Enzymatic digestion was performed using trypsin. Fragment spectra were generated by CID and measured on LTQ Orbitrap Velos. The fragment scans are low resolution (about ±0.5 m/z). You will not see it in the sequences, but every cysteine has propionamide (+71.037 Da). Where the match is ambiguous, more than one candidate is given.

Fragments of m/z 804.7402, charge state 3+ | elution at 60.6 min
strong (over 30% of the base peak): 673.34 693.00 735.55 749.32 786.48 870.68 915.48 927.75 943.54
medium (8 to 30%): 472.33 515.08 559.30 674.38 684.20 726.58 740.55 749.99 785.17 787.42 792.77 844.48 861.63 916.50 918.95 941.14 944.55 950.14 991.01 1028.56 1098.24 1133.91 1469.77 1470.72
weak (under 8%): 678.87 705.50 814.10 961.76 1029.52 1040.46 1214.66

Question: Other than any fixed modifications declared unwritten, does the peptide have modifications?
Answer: No modifications to list.

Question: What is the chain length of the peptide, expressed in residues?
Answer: Length: 21 residues.

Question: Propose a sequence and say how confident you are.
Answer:
  SWSLEKEAPIGWIEINPEDAK	firm

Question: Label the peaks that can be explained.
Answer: [(559.30, "y(5)"), (673.34, "y(6)"), (786.48, "y(7)"), (915.48, "y(8)"), (1214.66, "y(10)"), (749.32, "b(13)(2+)"), (814.10, "b(14)(2+)"), (870.68, "b(15)(2+)"), (927.75, "b(16)(2+)"), (1040.46, "b(18)(2+)"), (1098.24, "b(19)(2+)"), (1133.91, "b(20)(2+)"), (961.76, "y(17)-NH3(2+)"), (740.55, "b(13)-H2O(2+)"), (861.63, "b(15)-H2O(2+)"), (515.08, "b(9)(2+) or y(9)(2+)"), (693.00, "y(12)(2+) or b(12)(2+)"), (918.95, "b(16)-NH3(2+) or b(16)-H2O(2+)"), (1028.56, "y(9) or b(9)"), (674.38, "y(6) 13C"), (787.42, "y(7) 13C"), (916.50, "y(8) 13C")]

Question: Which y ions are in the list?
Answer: y5, y6, y7, y8 and y10.